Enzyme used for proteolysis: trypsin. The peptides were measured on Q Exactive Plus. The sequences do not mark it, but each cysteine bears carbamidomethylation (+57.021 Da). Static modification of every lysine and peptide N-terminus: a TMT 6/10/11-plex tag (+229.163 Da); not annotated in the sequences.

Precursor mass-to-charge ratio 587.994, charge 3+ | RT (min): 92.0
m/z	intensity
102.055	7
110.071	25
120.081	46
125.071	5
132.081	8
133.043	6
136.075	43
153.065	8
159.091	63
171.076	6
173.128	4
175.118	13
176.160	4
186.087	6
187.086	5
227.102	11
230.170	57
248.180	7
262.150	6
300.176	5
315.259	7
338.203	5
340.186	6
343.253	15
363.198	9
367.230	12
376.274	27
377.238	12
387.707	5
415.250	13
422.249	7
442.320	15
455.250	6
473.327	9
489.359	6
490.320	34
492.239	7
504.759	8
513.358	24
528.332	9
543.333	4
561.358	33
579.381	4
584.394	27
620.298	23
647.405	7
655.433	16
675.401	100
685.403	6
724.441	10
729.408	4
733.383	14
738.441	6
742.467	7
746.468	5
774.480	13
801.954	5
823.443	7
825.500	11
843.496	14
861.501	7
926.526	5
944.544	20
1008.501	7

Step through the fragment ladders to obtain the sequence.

The precursor is at m/z 587.994, its charge is 3+, and its neutral mass is 1760.960 Da.

y series from the C-terminal end, starting value H2O + H+ (19.018):
y1 175.118: +156.100 = R
y2 262.150: +87.032 = S
y3 363.198: +101.048 = T
y4 492.239: +129.041 = E
y5 620.298: +128.059 = Q
y6 733.383: +113.085 = L/I
Going from the last y ion to the whole peptide (MH+): 1028.58 = a stretch of undetermined residues

b ladder, read from the N-terminal end, beginning with a proton (1.007):
b1 343.253: +342.246 = L/I with the terminal +229.16
b2 442.320: +99.067 = V
b3 513.358: +71.038 = A
b4 584.394: +71.036 = A
b5 655.433: +71.039 = A
b6 742.467: +87.034 = S

Given the precursor mass, the b ion at 742.467 and the y ion at 733.383 break bonds that are 287.12 apart: possibly M + R, or T + W (order not shown)

From these steps alone: LVAAAS(287.12 Da)LQETSR. Mass does not tell L from I, so L stands for either.

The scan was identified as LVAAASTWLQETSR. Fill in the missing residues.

287.12 = TW (calculated 287.127)
Total: 1760.962 Da calculated, 1760.960 Da from the precursor.

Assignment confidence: almost certain
Peak assignments: 159.091 is immonium W | 230.170 is intact tag | 584.394 is b(4) | 513.358 is b(3) | 620.298 is y(5) | 655.433 is b(5) | 442.320 is b(2) | 343.253 is b(1) | 733.383 is y(6) | 175.118 is y(1) | 825.500 is b(7)-H2O | 363.198 is y(3) | 102.055 is immonium E | 315.259 is a(1) | 742.467 is b(6) | 492.239 is y(4) | 262.150 is y(2)